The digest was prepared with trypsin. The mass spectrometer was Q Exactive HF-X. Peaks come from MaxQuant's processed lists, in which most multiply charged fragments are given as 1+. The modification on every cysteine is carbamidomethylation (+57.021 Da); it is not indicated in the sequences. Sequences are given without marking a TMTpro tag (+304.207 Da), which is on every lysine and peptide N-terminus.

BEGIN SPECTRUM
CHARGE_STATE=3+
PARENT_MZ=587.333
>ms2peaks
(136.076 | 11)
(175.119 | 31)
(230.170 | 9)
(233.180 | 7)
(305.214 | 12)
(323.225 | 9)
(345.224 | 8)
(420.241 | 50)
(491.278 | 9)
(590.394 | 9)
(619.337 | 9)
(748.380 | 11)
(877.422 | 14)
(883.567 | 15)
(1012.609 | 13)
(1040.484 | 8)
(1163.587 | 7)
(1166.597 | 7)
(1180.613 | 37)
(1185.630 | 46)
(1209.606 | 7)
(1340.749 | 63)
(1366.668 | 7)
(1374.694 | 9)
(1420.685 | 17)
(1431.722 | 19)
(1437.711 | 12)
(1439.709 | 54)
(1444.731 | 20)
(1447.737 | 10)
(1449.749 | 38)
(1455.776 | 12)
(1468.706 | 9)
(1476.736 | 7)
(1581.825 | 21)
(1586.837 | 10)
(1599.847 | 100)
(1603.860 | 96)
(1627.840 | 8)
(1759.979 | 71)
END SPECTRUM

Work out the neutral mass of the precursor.
In daltons, 1758.977, from (m/z − 1.00728) × 3.

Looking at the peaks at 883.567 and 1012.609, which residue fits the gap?
The separation is 129.042, consistent with glutamate (E) at residue mass 129.043.

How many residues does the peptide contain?
9 amino acid residues.

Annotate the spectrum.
{"y1": 175.12, "y4": 883.57, "y5": 1012.61, "y8": 1340.75, "b1": 420.24, "b2": 491.28, "b3": 619.34, "b4": 748.38, "b5": 877.42, "b6": 1040.48, "y2-NH3": 590.39, "precursor": 1759.98, "imm. Y": 136.08, "cleaved tag": 305.21}

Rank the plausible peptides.
N[+0.9840]AQEEYIKR
Conf.: 99%
Alternative assignments: none in contention

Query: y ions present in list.
y1, y4, y5 and y8.